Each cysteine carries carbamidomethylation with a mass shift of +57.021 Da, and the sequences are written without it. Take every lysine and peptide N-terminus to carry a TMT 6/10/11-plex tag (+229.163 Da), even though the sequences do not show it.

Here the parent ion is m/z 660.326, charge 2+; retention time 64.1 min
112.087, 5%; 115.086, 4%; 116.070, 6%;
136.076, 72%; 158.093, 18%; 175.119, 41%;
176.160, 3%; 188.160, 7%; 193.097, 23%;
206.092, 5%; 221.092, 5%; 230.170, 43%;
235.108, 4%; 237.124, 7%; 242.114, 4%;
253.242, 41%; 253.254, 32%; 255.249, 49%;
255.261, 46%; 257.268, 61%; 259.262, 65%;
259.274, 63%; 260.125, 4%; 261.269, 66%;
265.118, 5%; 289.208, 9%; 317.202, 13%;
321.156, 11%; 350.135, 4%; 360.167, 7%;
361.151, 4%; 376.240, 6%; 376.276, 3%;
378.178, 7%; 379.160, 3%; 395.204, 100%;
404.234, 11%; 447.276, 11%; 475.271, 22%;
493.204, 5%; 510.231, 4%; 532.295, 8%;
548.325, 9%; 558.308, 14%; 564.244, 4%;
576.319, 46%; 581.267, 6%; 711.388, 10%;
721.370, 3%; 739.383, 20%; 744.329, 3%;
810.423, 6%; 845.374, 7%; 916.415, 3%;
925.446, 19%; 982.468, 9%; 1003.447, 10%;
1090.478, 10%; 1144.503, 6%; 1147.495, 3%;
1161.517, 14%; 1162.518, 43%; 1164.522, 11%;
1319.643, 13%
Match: SSATYADGYR
Match probability: 99%
Modifications: only the fixed ones | Chemical formula: C54[13C]4H87N14[15N]O20 | Calculated monoisotopic mass: 1318.6356 Da | Matched intensity: 52% | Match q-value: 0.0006
Fragment matches: 175.119 y1; 395.204 y3; 510.231 y4; 581.267 y5; 744.329 y6; 845.374 y7; 916.415 y8; 1003.447 y9; 317.202 b1; 404.234 b2; 475.271 b3; 576.319 b4; 739.383 b5; 810.423 b6; 925.446 b7; 982.468 b8; 158.093 y1-17; 321.156 y2-17; 378.178 y3-17; 493.204 y4-17; 564.244 y5-17; 558.308 b4-18; 721.370 b5-18; 289.208 a1; 376.240 a2; 447.276 a3; 548.325 a4; 711.388 a5; 1319.643 precursor; 193.097 int GY-28; 221.092 int GY; 235.108 int YA; 237.124 int TY-28; 242.114 int SAT-18; 260.125 int SAT; 265.118 int TY; 350.135 int YAD; 112.087 immonium R-17; 136.076 immonium Y; 230.170 tag ion

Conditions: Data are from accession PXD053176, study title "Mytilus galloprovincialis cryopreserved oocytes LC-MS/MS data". The biological material was derived from Mytilus galloprovincialis. Protein extraction, acetone precipitation, TCEP reduction, iodoacetamide alkylation, trypsin digestion, TMT10plex labelling, multiplexing and pre-fractionation into 8 fractions; LC-ESI-MS/MS on an LTQ Orbitrap Elite. Conditions of this sample: material: oocytes; multiplexed conditions: seawater control, DMSO 1.5 M, ethylene glycol 1.5 M, each cryoprotectant with flash freezing or monitored slow freezing; fraction: 2. The proteins underwent trypsin digestion. Instrument = LTQ Orbitrap Elite.